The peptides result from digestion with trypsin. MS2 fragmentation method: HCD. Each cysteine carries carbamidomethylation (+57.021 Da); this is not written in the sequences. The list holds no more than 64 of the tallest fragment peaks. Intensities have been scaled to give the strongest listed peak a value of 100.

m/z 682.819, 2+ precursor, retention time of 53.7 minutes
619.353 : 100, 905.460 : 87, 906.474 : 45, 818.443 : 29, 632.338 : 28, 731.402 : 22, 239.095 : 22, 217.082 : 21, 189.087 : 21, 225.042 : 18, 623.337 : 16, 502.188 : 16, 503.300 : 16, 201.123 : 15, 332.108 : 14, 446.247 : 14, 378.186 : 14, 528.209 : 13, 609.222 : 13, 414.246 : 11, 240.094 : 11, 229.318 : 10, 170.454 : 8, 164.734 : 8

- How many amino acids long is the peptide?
  It has 12 residues.

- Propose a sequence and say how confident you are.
  SEDQSSVESLQR (secure)

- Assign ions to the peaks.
  503.300 (y4+), 632.338 (y5+), 731.402 (y6+), 818.443 (y7+), 905.460 (y8+), 217.082 (b2+), 332.108 (b3+), 189.087 (a2+), 201.123 (int SL)